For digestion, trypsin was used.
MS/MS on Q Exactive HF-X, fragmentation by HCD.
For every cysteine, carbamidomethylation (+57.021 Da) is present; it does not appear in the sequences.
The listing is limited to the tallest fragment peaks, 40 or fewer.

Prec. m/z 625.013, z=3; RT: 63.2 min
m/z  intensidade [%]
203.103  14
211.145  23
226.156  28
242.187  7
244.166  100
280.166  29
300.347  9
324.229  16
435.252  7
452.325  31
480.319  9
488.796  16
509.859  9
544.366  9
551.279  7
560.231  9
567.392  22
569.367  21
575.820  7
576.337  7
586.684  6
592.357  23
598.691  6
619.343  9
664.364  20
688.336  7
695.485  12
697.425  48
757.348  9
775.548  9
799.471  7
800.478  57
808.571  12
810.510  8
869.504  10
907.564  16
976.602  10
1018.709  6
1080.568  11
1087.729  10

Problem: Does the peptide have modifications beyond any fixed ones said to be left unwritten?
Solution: Yes, namely phosphorylation on S7.

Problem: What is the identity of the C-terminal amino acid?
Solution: Lysine [K].

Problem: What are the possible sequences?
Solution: TTNNEKS[+79.9663]PIIKPLIPK [0.99]

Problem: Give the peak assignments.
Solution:
ion	m/z
y2+	244.166
y4-H2O+	452.325
y2-H2O+	226.156
p-H3PO4+++	592.357
y5+	567.392
internal PII	324.229
b2+	203.103
y6+	695.485
y7+	808.571
b10-H3PO4+	1080.568
y10-H3PO4+	1087.729
y9++	509.859
p-NH3+++	619.343
y10-H3PO4++	544.366
b7-H3PO4+	757.348
b5+	560.231
b6+	688.336
y9+	1018.709

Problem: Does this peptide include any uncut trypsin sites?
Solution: 1 (after K6).

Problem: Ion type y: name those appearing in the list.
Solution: y2, y5, y6, y7 and y9.